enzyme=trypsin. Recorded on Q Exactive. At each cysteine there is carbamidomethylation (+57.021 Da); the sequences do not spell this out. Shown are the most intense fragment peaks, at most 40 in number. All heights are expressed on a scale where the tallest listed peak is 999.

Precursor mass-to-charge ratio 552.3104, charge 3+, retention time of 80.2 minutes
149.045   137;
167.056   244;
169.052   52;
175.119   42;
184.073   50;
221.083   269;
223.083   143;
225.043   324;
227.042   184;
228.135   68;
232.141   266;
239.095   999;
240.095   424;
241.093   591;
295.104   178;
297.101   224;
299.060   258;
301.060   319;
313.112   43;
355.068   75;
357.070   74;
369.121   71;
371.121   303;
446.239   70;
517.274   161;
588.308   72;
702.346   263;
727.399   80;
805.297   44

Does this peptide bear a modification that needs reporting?
No, none to report.

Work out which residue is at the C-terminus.
It is arginine (R).

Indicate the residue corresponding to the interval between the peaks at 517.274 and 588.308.
The distance between the peaks is 71.034, which fits the residue mass of alanine (A), 71.037.

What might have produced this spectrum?
LNSDLLALINAAVDGR (99%)

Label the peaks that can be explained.
175.119 is y1, 232.141 is y2, 446.239 is y4, 517.274 is y5, 588.308 is y6, 702.346 is y7, 228.135 is b2, 727.399 is b7